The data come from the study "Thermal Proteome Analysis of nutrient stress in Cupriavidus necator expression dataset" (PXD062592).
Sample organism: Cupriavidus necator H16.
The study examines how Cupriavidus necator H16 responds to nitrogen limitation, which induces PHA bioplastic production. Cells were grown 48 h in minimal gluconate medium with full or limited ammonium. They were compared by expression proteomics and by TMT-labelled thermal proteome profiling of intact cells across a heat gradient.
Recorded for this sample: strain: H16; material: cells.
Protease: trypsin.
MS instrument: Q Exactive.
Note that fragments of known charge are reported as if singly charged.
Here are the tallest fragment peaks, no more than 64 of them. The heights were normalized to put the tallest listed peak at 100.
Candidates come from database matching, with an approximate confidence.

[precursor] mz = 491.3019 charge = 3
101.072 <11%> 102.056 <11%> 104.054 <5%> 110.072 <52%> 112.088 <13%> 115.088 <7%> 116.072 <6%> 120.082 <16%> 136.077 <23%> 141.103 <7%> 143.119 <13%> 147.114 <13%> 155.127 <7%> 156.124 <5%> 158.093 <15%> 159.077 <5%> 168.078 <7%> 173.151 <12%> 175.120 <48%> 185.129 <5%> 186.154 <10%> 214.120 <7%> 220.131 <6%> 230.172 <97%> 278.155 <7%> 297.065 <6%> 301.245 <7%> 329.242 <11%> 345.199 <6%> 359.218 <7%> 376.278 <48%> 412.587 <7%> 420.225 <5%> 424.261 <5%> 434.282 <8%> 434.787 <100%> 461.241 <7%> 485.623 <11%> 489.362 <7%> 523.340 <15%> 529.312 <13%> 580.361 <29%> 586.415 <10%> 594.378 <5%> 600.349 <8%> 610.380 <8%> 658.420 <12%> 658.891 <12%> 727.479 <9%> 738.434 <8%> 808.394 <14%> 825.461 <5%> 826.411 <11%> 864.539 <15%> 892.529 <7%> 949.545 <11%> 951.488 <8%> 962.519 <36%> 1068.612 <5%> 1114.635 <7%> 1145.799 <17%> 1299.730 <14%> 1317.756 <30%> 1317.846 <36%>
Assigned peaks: 376.278 y1, 523.340 y2, 580.361 y3, 359.218 y4(2+), 892.529 b5, 949.545 b6, 610.380 b3-17, 738.434 b4-17, 485.623 prec-17(3+), 110.072 immonium H, 112.088 immonium R-17, 120.082 immonium F
Candidate: (tmt)-RLQQHGFK(tmt), 95%
Modified residues: a TMT 6/10/11-plex tag on the N-terminus and a TMT 6/10/11-plex tag on K8; Theoretical neutral mass: 1470.8825 Da; Explained intensity: 23%; Backbone bonds with an ion: 4 of 7; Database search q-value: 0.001; Protein: Ribose-5-phosphate isomerase A (rpiA, Q0K980); Location: 63-70; Protein's organism: Cupriavidus necator; Measured neutral mass: 1470.884 Da